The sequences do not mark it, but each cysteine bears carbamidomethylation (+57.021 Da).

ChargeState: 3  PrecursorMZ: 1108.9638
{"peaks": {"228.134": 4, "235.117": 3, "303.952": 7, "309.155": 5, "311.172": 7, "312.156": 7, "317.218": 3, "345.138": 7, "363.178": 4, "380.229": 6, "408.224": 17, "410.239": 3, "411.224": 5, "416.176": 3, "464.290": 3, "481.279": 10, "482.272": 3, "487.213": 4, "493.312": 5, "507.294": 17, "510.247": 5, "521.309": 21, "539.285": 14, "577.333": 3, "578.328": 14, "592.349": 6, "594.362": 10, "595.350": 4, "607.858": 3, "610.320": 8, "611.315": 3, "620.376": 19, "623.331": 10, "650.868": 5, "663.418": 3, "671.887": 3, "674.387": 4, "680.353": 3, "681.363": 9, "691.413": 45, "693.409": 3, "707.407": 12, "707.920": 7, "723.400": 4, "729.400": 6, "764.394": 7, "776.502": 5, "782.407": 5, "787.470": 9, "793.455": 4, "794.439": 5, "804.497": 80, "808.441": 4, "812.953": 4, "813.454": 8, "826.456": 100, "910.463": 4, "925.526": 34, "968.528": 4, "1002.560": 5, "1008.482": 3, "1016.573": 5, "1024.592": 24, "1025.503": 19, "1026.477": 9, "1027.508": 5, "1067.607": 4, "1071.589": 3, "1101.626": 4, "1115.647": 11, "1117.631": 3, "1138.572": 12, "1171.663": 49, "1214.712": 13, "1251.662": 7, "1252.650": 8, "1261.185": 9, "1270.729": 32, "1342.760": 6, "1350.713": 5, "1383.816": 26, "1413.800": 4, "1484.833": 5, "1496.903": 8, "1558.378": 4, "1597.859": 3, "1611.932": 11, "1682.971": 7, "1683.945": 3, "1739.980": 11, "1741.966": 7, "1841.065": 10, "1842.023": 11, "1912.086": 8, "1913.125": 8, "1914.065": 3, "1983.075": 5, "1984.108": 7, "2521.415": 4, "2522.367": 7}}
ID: LPPNVVAIPDVVQAATGADILVFVVPHQFIGK
ID confidence: very likely, 95%
Other contenders: PLPNVVAIPDVVQAATGADILVFVVPHQFIGK (long shot, 5%)
Two adjacent residues could be the other way round.
PTMs: none | Elemental formula: C157H250N38O41 | Calculated mass: 3323.8646 Da | Precursor error: +1.5 ppm | Bonds covered: 24 of 31 | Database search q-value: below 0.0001 | Species: Mus musculus | Measured neutral mass: 3323.870 Da | Residues whose order the peaks leave open: L1-V5, P9-D10, I30-K32
What each peak is (best match):
228.134 → VQ internal
235.117 → PH internal
309.155 → PPN internal
311.172 → PNV internal
312.156 → PDV internal
317.218 → y(3)
345.138 → TGAD internal
363.178 → PHQ internal
408.224 → PPNV internal
410.239 → PNVV internal
411.224 → PDVV internal
464.290 → y(4)
481.279 → PNVVA internal
493.312 → a(5)
507.294 → PPNVV internal
510.247 → PHQF internal
521.309 → b(5)
539.285 → PDVVQ internal
578.328 → PPNVVA internal
592.349 → y(5)
594.362 → PNVVAI internal
610.320 → PDVVQA internal
620.376 → b(6)
623.331 → PHQFI internal
663.418 → a(7)
674.387 → b(7)-NH3
680.353 → PHQFIG internal
691.413 → b(7)
729.400 → y(6)
776.502 → a(8)
787.470 → b(8)-NH3
804.497 → b(8)
826.456 → y(7)
925.526 → y(8)
1016.573 → b(10)
1024.592 → y(9)
1115.647 → b(11)
1171.663 → y(10)
1214.712 → b(12)
1261.185 → y(24)^2+
1270.729 → y(11)
1342.760 → b(13)
1383.816 → y(12)
1413.800 → b(14)
1484.833 → b(15)
1496.903 → y(13)
1597.859 → y(31)-NH3^2+
1611.932 → y(14)
1682.971 → y(15)
1739.980 → y(16)
1841.065 → y(17)
1912.086 → y(18)
1983.075 → y(19)
2521.415 → y(24)

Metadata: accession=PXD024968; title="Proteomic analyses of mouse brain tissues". This sample is of Mus musculus origin. The proteins were cleaved with trypsin. Instrument: Q Exactive HF (fragmentation by HCD).